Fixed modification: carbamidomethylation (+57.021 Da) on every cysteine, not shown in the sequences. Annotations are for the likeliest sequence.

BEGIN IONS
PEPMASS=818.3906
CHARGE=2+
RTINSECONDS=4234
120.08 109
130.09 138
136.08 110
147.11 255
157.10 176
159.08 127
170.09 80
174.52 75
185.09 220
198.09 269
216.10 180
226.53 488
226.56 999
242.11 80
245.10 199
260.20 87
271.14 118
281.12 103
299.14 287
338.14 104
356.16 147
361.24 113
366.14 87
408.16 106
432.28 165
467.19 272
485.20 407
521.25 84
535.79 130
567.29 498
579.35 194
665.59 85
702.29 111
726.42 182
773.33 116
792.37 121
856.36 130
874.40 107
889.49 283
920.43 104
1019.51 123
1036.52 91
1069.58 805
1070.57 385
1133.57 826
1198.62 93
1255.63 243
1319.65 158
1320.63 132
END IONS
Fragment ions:
- 147.11: y1 +K
- 260.20: y2 +I
- 361.24: y3 +T
- 432.28: y4 +A
- 579.35: y5 +F
- 726.42: y6 +F
- 889.49: y7 +Y
- 1036.52: y8 +M[Oxidation]
- 1133.57: y9 +P
- 567.29: y9++
- 1319.65: y11 +GE
- 216.10: b3 +GGT
- 130.09: y1-NH3
- 1198.62: y10-CH4SO
- 1255.63: y11-CH4SO
- 198.09: b3-H2O
- 299.14: b4-H2O
- 356.16: b5-H2O
- 485.20: b6-H2O
- 159.08: GT internal
- 245.10: PM[Oxidation] internal
- 408.16: PM[Oxidation]Y internal
- 702.29: PM[Oxidation]YFF internal
- 773.33: PM[Oxidation]YFFA internal
- 120.08: Imm-F
- 136.08: Imm-Y
Peptide: GGTTGEPM[Oxidation]YFFATIK
Confidence in the match: 99%
Alternative assignments: none
Modified residues: oxidation on M8 | Chemical formula: C75H110N16O23S | Calculated mass: 1634.7650 Da | Precursor error: +1.0 ppm | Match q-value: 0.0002 | Order not fixed by the main ion series: G1-T3, G5-E6

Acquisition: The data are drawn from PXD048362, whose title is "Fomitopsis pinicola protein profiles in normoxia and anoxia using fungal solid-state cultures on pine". Sample source (organism): Fomitopsis pinicola. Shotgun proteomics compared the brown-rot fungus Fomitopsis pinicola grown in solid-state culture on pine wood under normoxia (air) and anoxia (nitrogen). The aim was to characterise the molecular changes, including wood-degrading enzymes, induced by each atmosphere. Peptides were generated by digestion with trypsin. Note that the instrument was Orbitrap Exploris 480.